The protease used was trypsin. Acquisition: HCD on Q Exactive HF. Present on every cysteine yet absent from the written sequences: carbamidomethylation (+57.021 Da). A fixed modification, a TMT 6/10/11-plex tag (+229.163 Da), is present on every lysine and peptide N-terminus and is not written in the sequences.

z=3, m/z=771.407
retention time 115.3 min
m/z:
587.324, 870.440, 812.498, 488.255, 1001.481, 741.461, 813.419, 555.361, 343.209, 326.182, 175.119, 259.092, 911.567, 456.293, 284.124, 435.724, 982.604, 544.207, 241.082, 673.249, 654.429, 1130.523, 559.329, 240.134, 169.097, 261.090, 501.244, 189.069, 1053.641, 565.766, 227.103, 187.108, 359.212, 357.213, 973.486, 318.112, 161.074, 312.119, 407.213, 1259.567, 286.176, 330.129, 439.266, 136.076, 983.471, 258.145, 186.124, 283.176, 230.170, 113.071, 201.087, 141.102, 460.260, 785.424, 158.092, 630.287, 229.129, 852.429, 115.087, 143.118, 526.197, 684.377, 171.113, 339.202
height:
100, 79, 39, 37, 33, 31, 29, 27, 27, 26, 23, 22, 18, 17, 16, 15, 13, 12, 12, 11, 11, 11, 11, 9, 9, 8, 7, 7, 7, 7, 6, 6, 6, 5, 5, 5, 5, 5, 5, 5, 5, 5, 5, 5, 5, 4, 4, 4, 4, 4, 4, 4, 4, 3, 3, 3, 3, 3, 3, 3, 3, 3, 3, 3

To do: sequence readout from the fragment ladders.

A precursor at m/z 771.407 with charge 3+ means a neutral mass of 2311.199 Da.

Starting from water plus a proton (19.018), the y series reads from the C-terminus:
y1 175.119: +156.101 = R
y3 343.209: +168.090 = a mass that would fit A + P
y4 456.293: +113.084 = L/I
y5 555.361: +99.068 = V
y6 654.429: +99.068 = V
y7 741.461: +87.032 = S
y8 812.498: +71.037 = A
y9 911.567: +99.069 = V
y10 982.604: +71.037 = A
y11 1053.641: +71.037 = A
Delta mass, final y ion to intact peptide (MH+): 1258.57 = a gap, left open

b fragments, read from the N-terminus, starting with one proton (1.007):
b1 359.212: +358.205 = E with the terminal +229.16
b2 488.255: +129.043 = E
b3 587.324: +99.069 = V
b4 684.377: +97.053 = P
b5 813.419: +129.042 = E
b6 870.440: +57.021 = G
b7 1001.481: +131.041 = M
b8 1130.523: +129.042 = E
b9 1259.567: +129.044 = E

These singly charged ions give only part of the sequence: EEVPEGMEEAAVASVVL<gap 168.090>R. Leu and Ile weigh the same, so both are written L.

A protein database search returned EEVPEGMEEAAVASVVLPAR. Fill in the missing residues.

The gap of 168.090 is PA, calculated 168.090.
Its calculated mass is 2311.193 Da, and the precursor gives 2311.199.

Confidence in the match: firm, 99%
Assignments:
141.102  int(PA-CO)
143.118  int(AV-CO)
158.092  y1-NH3+
161.074  int(GM-CO)
169.097  int(PA)
171.113  int(AV)
175.119  y1+
187.108  int(SV)
189.069  int(GM)
201.087  int(EA)
227.103  int(PE)
229.129  y2-NH3+
230.170  cleaved tag
240.134  int(VAS-H2O)
241.082  int(EE-H2O)
258.145  int(VAS)
259.092  int(EE)
261.090  int(ME)
284.124  int(PEG)
286.176  int(SVV)
312.119  int(EEA-H2O)
318.112  int(EGM)
326.182  y3-NH3+
330.129  int(EEA)
343.209  y3+
357.213  int(VASV)
359.212  b1+
439.266  y4-NH3+
456.293  y4+
460.260  a2+
488.255  b2+
544.207  int(PEGME)
555.361  y5+
559.329  a3+
587.324  b3+
654.429  y6+
673.249  int(PEGMEE)
684.377  b4+
741.461  y7+
785.424  a5+
812.498  y8+
813.419  b5+
852.429  b6-H2O+
870.440  b6+
911.567  y9+
973.486  a7+
982.604  y10+
983.471  b7-H2O+
1001.481  b7+
1053.641  y11+
1130.523  b8+
1259.567  b9+